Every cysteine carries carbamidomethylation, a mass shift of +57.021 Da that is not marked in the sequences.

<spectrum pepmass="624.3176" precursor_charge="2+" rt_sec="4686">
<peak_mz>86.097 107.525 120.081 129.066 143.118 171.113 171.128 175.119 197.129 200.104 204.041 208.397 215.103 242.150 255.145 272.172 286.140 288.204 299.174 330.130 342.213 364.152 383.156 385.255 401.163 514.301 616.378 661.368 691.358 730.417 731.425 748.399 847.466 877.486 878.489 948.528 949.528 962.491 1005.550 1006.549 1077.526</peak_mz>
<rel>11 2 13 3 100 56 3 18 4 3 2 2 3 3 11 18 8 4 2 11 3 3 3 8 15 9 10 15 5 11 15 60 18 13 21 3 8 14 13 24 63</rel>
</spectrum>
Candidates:
1. AVDDVSFEIPR - near certain, 99%
Error: +1.0 ppm; Intensity explained: 75%; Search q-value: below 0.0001; Residues the ladder does not order: A1-V2
Marked peaks: 86.097 immonium L/I, 120.081 immonium F, 143.118 a2, 171.113 b2, 175.119 y1, 215.103 int(VD), 255.145 y2-NH3, 272.172 y2, 286.140 b3, 330.130 int(VDD), 364.152 int(SFE), 383.156 b4-H2O, 385.255 y3, 401.163 b4, 514.301 y4, 661.368 y5, 748.399 y6, 847.466 y7, 962.491 y8, 1077.526 y9
Probable co-eluting peptide: GLAGAFNSQILR/2 at m/z 623.85, with 242.150 b3, 288.204 y2, 299.174 b4, 616.378 y5, 730.417 y6, 877.486 y7, 948.528 y8, 1005.550 y9

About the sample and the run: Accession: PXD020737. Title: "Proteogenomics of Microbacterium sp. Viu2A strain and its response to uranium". The analysed material came from Microbacterium sp. Proteins separated briefly by SDS-PAGE, excised as polyacrylamide bands, trypsin-digested; peptides analysed by nanoLC-MS/MS on a Q Exactive HF with a 180-min gradient. Recorded for this sample: strain: Viu2A. The proteins were cleaved with trypsin. What were the spectra measured on? Q Exactive HF.